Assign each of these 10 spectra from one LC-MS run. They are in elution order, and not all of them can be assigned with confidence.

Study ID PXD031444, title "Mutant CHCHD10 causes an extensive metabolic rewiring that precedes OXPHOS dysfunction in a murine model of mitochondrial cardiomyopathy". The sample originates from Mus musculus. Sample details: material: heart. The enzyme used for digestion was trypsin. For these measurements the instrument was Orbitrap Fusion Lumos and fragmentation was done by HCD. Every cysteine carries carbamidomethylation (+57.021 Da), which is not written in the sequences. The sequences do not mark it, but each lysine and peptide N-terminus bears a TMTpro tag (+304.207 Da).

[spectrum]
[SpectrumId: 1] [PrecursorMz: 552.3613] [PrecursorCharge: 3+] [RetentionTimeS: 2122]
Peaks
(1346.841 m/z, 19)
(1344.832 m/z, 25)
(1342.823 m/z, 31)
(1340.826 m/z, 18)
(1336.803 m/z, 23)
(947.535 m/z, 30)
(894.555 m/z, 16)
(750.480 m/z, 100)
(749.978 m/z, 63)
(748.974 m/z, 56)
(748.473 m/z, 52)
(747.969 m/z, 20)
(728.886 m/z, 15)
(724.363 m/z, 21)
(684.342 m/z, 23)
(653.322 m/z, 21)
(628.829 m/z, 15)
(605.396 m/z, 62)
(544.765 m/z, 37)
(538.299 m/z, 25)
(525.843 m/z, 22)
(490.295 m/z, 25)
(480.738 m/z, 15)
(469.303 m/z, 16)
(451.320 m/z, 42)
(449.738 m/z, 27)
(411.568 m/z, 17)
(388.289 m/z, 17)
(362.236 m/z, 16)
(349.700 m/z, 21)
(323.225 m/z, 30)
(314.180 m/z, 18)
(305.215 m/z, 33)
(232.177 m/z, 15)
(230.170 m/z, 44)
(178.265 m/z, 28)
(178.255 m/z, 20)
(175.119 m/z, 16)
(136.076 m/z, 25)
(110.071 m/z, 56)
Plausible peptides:
* EAKLPGK (0.25)
Ions assigned: 305.215 (intact tag); 451.320 (y1); 469.303 (b3²⁺); 525.843 (b4²⁺); 605.396 (y3)

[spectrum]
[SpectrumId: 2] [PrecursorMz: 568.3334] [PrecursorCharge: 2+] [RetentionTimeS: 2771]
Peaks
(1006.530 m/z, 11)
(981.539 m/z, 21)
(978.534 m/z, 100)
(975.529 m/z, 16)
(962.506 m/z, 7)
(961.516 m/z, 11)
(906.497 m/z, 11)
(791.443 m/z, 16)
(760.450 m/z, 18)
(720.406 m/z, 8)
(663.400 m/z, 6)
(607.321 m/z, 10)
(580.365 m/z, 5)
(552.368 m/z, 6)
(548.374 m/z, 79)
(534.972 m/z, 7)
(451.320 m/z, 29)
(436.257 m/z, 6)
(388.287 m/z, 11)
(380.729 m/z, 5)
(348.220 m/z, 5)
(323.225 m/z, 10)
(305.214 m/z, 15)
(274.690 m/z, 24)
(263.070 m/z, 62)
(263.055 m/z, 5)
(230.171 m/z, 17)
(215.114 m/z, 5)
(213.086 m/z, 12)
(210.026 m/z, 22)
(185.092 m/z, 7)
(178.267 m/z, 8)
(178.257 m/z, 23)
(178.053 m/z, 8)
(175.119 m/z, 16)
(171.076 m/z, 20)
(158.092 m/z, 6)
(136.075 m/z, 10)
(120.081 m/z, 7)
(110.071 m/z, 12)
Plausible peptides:
* MGNLALGR (0.80)
Ions assigned: 158.092 (y1-NH3); 175.119 (y1); 215.114 (y2-NH3); 305.214 (intact tag); 436.257 (b1); 607.321 (b3); 720.406 (b4); 791.443 (b5)

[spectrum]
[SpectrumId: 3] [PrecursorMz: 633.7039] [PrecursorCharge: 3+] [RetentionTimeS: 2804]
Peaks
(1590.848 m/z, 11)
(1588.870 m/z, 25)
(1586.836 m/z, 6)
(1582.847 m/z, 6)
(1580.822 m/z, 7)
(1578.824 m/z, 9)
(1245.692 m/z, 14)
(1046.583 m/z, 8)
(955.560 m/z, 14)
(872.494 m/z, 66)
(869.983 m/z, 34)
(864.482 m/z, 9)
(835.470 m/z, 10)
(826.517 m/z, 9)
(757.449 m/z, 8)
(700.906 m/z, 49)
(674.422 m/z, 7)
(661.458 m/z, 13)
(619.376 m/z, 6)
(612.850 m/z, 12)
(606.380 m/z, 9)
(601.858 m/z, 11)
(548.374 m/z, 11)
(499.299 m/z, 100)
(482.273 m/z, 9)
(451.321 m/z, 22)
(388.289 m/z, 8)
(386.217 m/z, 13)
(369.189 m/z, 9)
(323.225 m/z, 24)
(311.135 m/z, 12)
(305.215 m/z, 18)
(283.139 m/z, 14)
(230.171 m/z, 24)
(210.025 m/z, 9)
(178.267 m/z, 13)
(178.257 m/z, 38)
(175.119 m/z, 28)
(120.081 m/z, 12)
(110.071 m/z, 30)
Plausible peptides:
* TNVSKFDLPNR (0.75)
Ions assigned: 120.081 (imm F); 175.119 (y1); 305.215 (intact tag); 369.189 (y3-NH3); 386.217 (y3); 482.273 (y4-NH3); 499.299 (y4); 619.376 (b3); 700.906 (b7²⁺); 757.449 (b8²⁺)

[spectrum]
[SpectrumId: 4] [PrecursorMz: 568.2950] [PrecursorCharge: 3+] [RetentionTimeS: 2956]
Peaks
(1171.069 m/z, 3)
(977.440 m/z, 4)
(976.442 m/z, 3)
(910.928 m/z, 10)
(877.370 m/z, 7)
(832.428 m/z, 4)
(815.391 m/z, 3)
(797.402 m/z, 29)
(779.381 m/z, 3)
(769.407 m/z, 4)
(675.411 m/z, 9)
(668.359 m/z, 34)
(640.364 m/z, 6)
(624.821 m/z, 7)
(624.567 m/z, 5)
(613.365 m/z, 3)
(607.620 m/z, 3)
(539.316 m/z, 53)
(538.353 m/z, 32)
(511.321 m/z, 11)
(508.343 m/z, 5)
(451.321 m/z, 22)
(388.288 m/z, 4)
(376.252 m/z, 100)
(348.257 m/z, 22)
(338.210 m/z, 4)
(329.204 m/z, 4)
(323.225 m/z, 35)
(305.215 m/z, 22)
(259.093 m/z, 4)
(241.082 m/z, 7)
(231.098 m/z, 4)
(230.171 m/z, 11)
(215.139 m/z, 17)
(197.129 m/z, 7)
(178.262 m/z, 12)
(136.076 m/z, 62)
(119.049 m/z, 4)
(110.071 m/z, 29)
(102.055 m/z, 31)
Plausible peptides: unknown

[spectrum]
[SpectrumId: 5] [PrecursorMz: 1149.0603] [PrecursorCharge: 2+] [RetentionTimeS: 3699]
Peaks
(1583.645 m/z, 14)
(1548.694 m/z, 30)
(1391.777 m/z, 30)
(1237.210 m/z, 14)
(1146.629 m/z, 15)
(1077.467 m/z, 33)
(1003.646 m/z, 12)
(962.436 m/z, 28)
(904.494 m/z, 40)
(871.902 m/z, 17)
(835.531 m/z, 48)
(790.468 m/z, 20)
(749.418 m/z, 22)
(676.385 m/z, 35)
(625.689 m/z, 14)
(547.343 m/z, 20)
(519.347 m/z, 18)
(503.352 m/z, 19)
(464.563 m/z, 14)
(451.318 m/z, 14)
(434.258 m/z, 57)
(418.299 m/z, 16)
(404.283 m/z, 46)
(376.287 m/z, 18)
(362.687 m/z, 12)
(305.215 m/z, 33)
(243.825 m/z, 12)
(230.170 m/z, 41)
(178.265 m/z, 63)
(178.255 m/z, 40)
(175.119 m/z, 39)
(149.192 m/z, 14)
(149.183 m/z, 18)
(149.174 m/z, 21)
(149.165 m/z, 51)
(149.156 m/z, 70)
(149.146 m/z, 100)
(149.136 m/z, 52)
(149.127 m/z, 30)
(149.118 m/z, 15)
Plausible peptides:
* VVMDGVISDDECQELQR (0.90)
Ions assigned: 175.119 (y1); 305.215 (intact tag); 376.287 (a1); 404.283 (b1); 503.352 (b2); 749.418 (b4); 962.436 (y7); 1077.467 (y8); 1548.694 (y13)

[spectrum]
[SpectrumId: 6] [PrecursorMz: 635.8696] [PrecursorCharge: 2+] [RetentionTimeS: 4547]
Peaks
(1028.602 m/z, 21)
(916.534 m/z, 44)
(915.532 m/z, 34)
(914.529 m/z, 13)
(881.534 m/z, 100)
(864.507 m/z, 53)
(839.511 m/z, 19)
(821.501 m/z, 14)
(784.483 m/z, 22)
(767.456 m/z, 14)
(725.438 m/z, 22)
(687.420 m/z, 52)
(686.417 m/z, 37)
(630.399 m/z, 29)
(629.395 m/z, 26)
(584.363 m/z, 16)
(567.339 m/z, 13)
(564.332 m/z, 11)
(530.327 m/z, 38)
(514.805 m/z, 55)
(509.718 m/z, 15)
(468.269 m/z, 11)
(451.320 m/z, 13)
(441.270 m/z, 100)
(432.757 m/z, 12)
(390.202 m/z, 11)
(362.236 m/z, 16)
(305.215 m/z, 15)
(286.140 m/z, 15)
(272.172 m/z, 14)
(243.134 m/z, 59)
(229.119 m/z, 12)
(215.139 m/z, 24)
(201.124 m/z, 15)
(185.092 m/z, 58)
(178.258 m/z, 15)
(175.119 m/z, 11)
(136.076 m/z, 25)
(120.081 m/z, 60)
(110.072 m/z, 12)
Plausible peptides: no reliable match

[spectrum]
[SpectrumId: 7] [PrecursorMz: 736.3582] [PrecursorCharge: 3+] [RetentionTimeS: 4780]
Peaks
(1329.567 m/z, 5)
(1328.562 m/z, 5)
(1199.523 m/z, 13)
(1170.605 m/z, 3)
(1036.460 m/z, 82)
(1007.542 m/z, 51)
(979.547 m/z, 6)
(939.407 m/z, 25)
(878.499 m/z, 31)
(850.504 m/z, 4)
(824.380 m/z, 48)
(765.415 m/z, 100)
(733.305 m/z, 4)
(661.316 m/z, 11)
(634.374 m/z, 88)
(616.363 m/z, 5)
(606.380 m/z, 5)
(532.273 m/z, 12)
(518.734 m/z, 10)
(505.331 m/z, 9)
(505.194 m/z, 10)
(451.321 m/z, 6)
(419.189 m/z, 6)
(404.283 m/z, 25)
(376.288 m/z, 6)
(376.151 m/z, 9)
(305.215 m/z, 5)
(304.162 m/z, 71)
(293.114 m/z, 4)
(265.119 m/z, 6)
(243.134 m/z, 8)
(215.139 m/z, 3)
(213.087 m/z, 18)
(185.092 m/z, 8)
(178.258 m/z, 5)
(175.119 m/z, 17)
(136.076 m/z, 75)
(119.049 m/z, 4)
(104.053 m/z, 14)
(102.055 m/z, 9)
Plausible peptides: none found
Seems to contain ions of: VTEMLEYPDYELDER (3+), giving 175.119 (y1); 304.162 (y2); 419.189 (y3); 505.331 (b2); 532.273 (y4); 634.374 (b3); 661.316 (y5); 765.415 (b4); 824.380 (y6); 878.499 (b5); 939.407 (y7); 1007.542 (b6); 1036.460 (y8); 1170.605 (b7); 1199.523 (y9); 1328.562 (y10)

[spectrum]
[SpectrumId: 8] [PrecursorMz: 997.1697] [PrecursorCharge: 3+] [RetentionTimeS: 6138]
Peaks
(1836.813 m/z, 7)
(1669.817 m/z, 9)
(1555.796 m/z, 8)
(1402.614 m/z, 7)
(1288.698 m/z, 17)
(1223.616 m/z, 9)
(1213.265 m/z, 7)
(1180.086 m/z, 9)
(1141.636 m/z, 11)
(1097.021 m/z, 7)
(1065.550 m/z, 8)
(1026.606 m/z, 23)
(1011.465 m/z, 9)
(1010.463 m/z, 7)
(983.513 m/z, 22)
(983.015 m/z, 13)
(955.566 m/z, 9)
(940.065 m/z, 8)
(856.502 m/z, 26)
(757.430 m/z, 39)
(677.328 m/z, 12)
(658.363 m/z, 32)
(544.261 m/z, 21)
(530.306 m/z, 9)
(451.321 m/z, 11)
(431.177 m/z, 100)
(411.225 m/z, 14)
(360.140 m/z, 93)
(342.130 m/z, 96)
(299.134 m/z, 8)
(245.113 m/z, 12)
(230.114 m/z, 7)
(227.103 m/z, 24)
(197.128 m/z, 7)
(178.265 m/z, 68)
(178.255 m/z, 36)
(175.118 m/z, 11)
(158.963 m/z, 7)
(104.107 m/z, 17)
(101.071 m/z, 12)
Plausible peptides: none found

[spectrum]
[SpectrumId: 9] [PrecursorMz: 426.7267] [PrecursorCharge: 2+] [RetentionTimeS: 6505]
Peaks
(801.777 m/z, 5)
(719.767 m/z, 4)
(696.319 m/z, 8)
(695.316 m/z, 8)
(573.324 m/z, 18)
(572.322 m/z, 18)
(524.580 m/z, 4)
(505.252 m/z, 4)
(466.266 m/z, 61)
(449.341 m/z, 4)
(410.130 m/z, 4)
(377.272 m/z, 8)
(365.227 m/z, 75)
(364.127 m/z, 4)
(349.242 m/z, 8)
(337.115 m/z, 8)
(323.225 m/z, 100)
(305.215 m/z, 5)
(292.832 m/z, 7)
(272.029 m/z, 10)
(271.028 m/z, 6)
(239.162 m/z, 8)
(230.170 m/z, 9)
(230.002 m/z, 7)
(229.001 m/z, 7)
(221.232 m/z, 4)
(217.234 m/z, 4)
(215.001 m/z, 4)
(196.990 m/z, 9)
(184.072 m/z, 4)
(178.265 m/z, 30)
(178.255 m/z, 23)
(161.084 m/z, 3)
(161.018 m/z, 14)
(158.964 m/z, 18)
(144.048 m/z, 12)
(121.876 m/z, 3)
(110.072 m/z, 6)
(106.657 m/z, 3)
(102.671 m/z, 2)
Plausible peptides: none found

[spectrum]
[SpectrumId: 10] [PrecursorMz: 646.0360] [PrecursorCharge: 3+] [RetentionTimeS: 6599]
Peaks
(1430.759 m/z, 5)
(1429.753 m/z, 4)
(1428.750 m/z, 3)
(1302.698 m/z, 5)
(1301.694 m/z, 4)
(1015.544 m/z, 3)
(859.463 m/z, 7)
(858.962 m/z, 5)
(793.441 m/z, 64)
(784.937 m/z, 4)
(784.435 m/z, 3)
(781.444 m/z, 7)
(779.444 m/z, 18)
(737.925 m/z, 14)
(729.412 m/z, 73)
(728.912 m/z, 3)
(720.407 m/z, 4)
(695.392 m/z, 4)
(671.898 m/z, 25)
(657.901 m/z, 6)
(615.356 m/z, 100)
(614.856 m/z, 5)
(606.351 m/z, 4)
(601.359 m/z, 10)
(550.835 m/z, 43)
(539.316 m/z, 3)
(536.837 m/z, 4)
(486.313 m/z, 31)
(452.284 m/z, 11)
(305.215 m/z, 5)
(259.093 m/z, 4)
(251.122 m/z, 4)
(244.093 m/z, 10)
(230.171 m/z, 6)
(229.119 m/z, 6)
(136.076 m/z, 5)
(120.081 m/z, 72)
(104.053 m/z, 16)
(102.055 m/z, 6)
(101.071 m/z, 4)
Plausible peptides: none found